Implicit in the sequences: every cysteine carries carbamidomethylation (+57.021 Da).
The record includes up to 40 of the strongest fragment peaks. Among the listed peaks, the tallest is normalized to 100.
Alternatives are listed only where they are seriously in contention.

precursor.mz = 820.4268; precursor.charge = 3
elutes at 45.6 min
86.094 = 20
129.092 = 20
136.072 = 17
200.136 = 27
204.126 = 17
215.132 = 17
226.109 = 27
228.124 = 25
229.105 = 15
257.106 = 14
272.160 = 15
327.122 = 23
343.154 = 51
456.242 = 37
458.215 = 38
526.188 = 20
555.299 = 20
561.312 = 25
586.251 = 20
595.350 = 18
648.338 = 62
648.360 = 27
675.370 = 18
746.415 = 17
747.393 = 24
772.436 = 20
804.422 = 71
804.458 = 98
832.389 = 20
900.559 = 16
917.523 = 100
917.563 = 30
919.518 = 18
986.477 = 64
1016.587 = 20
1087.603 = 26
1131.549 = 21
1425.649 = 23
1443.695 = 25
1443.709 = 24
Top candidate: ALDGTPNYANLGANAVLGVSMALAR - strong, 90%
Modified residues: none
Molecular formula: C106H175N31O34S
Calculated mass: 2458.2638 Da
Explained intensity: 38%
Backbone bonds with an ion: 10 of 24
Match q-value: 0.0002
Protein: Enolase (eno, P48285)
Position in protein: 96-120
Species: Helicobacter pylori
Neutral mass: 2458.259 Da
Order taken from the database: A1-T5, N7-Y8, A9-N14, M21-R25
Matched peaks: imm(L/I) at 86.094 | a3 at 272.160 | b5 at 458.215 | b6 at 555.299 | y5 at 561.312 | y6 at 648.360 | y7 at 747.393 | y8 at 804.422 | b8 at 832.389 | y9 at 917.523 | y10 at 1016.587 | y11 at 1087.603 | b15-H2O at 1425.649 | b15 at 1443.695

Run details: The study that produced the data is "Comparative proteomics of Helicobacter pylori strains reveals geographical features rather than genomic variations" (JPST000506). Sample conditions: organism: Helicobacter pylori. The peptides result from digestion with trypsin.